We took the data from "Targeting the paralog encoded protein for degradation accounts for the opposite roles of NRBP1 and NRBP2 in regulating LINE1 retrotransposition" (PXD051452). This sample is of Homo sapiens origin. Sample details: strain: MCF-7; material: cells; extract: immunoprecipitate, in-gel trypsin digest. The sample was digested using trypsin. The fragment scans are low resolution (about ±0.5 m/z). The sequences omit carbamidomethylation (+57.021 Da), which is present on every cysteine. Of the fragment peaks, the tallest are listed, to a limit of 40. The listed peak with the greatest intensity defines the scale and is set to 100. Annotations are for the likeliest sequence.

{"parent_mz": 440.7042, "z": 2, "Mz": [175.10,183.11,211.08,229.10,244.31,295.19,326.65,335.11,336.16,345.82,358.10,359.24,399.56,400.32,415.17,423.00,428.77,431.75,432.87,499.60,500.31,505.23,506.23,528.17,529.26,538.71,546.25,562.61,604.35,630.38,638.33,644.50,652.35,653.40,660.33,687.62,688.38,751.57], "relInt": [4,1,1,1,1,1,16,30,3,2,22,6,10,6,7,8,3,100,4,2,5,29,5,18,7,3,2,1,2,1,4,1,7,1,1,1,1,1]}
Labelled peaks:
- y(1), 175.10
- y(2), 335.11
- y(4), 505.23
- y(5), 652.35
- y(5)^2, 326.65
- b(5), 546.25
- b(3)-18, 358.10
- b(4)-18, 415.17
- b(5)-18, 528.17
- p-18^2, 431.75
- b(3)-18 iso1, 359.24
- y(4) iso1, 506.23
- y(5) iso1, 653.40
Match: EVM[Oxidation]GLCR
Estimated confidence: secure, 99%
Close rivals: none found
Chemical formula: C34H61N11O12S2
Theoretical neutral mass: 879.3943 Da
Precursor error: -0.5 ppm
Matched intensity: 77%
Protein: Ataxin-7 (ATXN7, O15265)
Protein's organism: Homo sapiens
Precursor neutral mass: 879.394 Da
Order not fixed by the main ion series: E1-V2, G4-L5